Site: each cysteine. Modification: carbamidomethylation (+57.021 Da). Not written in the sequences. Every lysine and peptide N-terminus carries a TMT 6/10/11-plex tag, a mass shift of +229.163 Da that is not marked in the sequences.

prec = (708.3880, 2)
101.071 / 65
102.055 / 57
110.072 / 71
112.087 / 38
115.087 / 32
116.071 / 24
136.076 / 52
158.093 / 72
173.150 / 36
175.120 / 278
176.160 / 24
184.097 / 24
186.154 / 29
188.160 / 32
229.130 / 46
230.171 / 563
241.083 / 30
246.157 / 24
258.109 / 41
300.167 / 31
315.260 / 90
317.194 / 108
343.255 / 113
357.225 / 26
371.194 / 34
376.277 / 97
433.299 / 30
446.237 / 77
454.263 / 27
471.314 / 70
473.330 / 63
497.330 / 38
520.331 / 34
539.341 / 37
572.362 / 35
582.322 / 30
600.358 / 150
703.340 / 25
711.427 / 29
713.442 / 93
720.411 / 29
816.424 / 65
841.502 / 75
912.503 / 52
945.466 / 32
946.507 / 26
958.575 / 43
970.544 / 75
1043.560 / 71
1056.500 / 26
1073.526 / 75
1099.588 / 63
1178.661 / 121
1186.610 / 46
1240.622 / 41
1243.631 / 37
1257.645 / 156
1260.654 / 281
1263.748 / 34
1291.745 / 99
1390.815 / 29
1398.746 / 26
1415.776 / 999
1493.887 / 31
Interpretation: LQELQEEAAR 99%
Chemical formula: C57[13C]4H103N16[15N]O21
Theoretical neutral mass: 1414.7619 Da
Precursor error: -0.3 ppm
Matched intensity: 64%
Protein: GRIP and coiled-coil domain-containing protein 1 (GCC1, Q96CN9)
Residues: 320-329
Organism: Homo sapiens
Order not shown by the fragments: none
Annotation:
175.120	y1
246.157	y2
317.194	y3
446.237	y4
703.340	y6
816.424	y7
945.466	y8
1073.526	y9
343.255	b1
471.314	b2
600.358	b3
713.442	b4
841.502	b5
970.544	b6
1099.588	b7
158.093	y1-NH3
229.130	y2-NH3
300.167	y3-NH3
1056.500	y9-NH3
315.260	a1
572.362	a3
1415.776	precursor
371.194	internal QEL
101.071	imm(Q)
102.055	imm(E)
112.087	imm(R-NH3)
230.171	tag ion

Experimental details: The sample derives from Homo sapiens. The sample: strain: iPSC line with NKX2-1 GFP and SFTPC tdTomato reporters; material: iPSC-derived alveolar epithelial type 2 cells; genotype: doxycycline-inducible KRAS G12D in AAVS1; extract: whole proteome; tmt mix: doxycycline vs vehicle. The peptides come from proteins digested with trypsin. The instrument in this experiment was Q Exactive HF-X. The peak lists were processed by MaxQuant, which moves fragments of known charge to their 1+ m/z.